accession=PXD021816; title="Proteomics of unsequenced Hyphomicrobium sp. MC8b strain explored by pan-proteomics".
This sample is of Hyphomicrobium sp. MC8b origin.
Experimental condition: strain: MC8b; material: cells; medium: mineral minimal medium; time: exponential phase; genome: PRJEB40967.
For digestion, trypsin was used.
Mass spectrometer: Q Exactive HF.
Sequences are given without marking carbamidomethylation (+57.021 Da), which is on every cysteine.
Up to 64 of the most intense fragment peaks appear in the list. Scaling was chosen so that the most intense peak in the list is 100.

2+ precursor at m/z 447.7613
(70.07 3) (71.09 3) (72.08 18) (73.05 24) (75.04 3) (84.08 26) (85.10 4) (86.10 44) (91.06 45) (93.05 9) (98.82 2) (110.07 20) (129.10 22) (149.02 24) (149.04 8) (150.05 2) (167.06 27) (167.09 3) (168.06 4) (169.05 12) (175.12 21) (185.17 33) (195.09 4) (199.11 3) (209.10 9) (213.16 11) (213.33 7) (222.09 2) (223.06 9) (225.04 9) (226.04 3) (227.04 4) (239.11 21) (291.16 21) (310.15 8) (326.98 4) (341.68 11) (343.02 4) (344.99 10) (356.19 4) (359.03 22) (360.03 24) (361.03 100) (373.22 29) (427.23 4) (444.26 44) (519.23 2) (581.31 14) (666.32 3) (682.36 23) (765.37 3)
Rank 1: LVTHAPTR
Match probability: 98%
Formula: C39H67N13O11; Theoretical neutral mass: 893.5083 Da; Precursor mass error: -0.3 ppm; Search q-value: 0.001
Peak identities:
444.26  y4
86.10  imm(L/I)
185.17  a2
373.22  y3
682.36  y6
291.16  y5^2+
175.12  y1
110.07  imm(H)
72.08  imm(V)
581.31  y5
213.16  b2
341.68  y6^2+
310.15  internal-THA
356.19  y3-17
427.23  y4-17
70.07  imm(P)